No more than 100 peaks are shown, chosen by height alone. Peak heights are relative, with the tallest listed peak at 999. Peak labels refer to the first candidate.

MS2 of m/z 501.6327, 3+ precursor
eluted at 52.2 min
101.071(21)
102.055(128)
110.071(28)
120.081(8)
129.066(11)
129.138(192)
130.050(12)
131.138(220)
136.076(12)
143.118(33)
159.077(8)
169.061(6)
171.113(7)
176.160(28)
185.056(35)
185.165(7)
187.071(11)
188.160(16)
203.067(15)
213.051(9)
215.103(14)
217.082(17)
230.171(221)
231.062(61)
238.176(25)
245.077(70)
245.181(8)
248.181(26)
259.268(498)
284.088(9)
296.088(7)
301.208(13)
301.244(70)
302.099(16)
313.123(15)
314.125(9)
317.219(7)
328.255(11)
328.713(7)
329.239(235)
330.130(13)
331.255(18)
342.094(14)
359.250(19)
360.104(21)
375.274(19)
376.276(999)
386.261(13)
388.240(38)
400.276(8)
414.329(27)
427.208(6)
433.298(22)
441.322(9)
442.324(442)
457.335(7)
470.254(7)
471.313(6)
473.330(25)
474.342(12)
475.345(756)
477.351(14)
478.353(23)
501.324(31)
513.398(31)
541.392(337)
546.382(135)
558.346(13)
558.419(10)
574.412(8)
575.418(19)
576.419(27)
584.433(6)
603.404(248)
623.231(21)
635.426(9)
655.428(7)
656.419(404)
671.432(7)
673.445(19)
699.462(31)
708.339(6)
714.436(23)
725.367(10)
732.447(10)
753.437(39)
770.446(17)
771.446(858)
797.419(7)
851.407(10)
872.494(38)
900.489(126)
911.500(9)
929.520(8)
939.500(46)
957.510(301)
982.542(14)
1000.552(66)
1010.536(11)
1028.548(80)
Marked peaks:
101.071  int GA-CO
102.055  Imm-E
129.066  int GA
129.138  tag reporter
131.138  tag reporter
143.118  int AV-CO
159.077  int EG-CO
169.061  int EG-H2O
171.113  int AV
187.071  int EG
203.067  int DD-CO
215.103  int VD
217.082  int DE-CO
230.171  cleaved tag
231.062  int DD
238.176  y2 2+
245.077  int DE
284.088  int DEG-H2O
301.244  a1
302.099  int DEG
329.239  b1
330.130  int VDD
342.094  int DDE-H2O
359.250  y1-NH3
360.104  int DDE
376.276  y1
414.329  a2
442.324  b2
457.335  y2-H2O
475.345  y2
513.398  a3
541.392  b3
546.382  y3
603.404  y4
656.419  b4
714.436  y5-H2O
732.447  y5
753.437  b5-H2O
771.446  b5
872.494  a6
900.489  b6
929.520  a7
939.500  b7-H2O
957.510  b7
1000.552  a8
1010.536  b8-H2O
1028.548  b8
Top candidate: (+229.16)-VLVDDEGAVK(+229.16)
Estimated probability: 0.99
Chemical formula: C61[13C]8H117N13[15N]2O21
Monoisotopic mass: 1501.8758 Da
Precursor error: +0.3 ppm
Share of listed intensity explained: 84%
Backbone bonds with an ion: 9 of 9
From protein: Ribonuclease R (rnr, O32231)
Organism: Bacillus subtilis
Precursor neutral mass: 1501.876 Da

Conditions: The sample analysed here came from Bacillus subtilis PY79. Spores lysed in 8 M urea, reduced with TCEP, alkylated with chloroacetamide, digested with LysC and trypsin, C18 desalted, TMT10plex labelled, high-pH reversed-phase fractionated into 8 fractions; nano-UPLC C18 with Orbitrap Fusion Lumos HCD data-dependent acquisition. The sample: strain: PY79; material: mature spores; extract: high pH reversed-phase peptide fraction; fraction: 2. Proteolysis was carried out with trypsin.